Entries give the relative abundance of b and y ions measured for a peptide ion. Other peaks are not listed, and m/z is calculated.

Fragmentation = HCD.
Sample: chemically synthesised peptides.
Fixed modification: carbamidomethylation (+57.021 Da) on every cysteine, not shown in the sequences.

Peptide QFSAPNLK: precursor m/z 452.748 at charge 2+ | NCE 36
147.113 23 "y1",
236.150 7 "y4^2",
260.197 25 "y2",
271.668 1 "y5^2",
276.134 1 "b2",
374.240 15 "y3",
471.293 100 "y4",
542.330 14 "y5",
629.362 28 "y6",
645.299 3 "b6",
776.430 2 "y7"

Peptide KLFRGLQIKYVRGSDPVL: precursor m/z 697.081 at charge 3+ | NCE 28
132.102 26 "y1",
231.170 5 "y2",
328.223 16 "y3",
422.264 10 "b7^2",
478.806 14 "b8^2",
542.853 12 "b9^2",
751.970 5 "b12^2",
843.520 11 "b7",
881.510 100 "b15^2",
930.036 37 "b16^2",
956.604 11 "b8",
979.570 32 "b17^2",
1005.536 12 "y9"

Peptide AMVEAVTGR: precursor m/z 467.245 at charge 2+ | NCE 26
175.119 2 "y1",
203.085 59 "b2",
232.140 6 "y2",
302.153 17 "b3",
316.672 1 "y6^2",
333.188 18 "y3",
366.206 26 "y7^2",
431.196 8 "b4",
431.726 5 "y8^2",
432.257 28 "y4",
502.233 6 "b5",
503.294 70 "y5",
601.301 2 "b6",
632.336 100 "y6",
702.349 1 "b7",
731.405 87 "y7",
862.445 1 "y8"

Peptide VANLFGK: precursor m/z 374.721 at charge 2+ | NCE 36
147.113 33 "y1",
171.113 25 "b2",
204.134 96 "y2",
285.156 7 "b3",
351.203 100 "y3",
464.287 21 "y4",
578.330 12 "y5",
649.367 20 "y6"

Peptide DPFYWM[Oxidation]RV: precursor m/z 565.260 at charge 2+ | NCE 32
118.086 4 "y1",
213.087 56 "b2",
274.187 11 "y2",
360.155 50 "b3",
385.686 3 "y5^2",
421.223 20 "y3",
459.221 2 "y6^2",
507.747 17 "y7^2",
523.219 7 "b4",
607.302 100 "y4",
770.365 97 "y5",
917.434 52 "y6",
1014.487 3 "y7"